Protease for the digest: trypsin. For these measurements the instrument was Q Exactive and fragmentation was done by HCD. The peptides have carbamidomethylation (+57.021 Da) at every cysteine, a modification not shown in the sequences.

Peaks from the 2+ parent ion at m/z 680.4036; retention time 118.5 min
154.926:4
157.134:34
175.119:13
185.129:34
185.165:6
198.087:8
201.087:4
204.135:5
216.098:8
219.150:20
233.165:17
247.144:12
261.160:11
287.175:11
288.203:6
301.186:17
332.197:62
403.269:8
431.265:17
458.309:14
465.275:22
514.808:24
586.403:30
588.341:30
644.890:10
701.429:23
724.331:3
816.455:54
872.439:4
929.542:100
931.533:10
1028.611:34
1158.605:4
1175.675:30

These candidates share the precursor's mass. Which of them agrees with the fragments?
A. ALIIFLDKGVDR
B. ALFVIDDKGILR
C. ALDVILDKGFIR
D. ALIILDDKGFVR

Choose B, ALFVIDDKGILR.

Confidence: 0.99
What each peak is:
  175.119 y1+
  288.203 y2+
  458.309 y4+
  586.403 y5+
  701.429 y6+
  816.455 y7+
  929.542 y8+
  465.275 y8++
  1028.611 y9+
  514.808 y9++
  1175.675 y10+
  588.341 y10++
  644.890 y11++
  185.129 b2+
  332.197 b3+
  431.265 b4+
  157.134 a2+
  403.269 a4+
  219.150 internal FV-CO
  233.165 internal LF-CO
  247.144 internal FV
  261.160 internal LF